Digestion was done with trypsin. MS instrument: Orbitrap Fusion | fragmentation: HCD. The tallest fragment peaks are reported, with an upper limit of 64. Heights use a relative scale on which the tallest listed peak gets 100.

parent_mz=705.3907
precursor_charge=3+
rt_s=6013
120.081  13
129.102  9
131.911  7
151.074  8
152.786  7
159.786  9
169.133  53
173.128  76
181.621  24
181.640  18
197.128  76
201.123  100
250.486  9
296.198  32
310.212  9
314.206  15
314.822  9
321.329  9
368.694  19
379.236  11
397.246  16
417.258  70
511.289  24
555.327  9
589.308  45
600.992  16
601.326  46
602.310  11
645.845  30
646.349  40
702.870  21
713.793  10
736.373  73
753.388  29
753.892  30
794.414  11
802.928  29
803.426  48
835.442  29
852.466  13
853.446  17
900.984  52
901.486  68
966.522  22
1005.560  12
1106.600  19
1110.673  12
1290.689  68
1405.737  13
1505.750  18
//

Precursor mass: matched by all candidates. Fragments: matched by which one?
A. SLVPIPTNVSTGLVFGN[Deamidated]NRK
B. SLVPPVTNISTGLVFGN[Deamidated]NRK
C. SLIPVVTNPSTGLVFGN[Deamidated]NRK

Option: C; peptide: SLIPVVTNPSTGLVFGN[Deamidated]NRK. Matched b and y ions per candidate: 10 for A, 9 for B and 17 for C.

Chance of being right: 95%
Assigned peaks: immonium F 120.081 | y1-18 129.102 | internal PV-28 169.133 | a2 173.128 | internal PV 197.128 | b2 201.123 | b3-18 296.198 | internal IPV 310.212 | b3 314.206 | y6(2+) 368.694 | internal PVVT 397.246 | y3 417.258 | internal PVVTN 511.289 | y5 589.308 | y17(3+) 600.992 | y12(2+) 645.845 | y12(2+) iso1 646.349 | y13(2+) 702.870 | y6 736.373 | y14(2+) 753.388 | y14(2+) iso1 753.892 | y15-17(2+) 794.414 | y15(2+) 802.928 | y15(2+) iso1 803.426 | y7 835.442 | y16(2+) 852.466 | y17(2+) 900.984 | y17(2+) iso1 901.486 | y9 1005.560 | y10 1106.600 | y12 1290.689 | y14 1505.750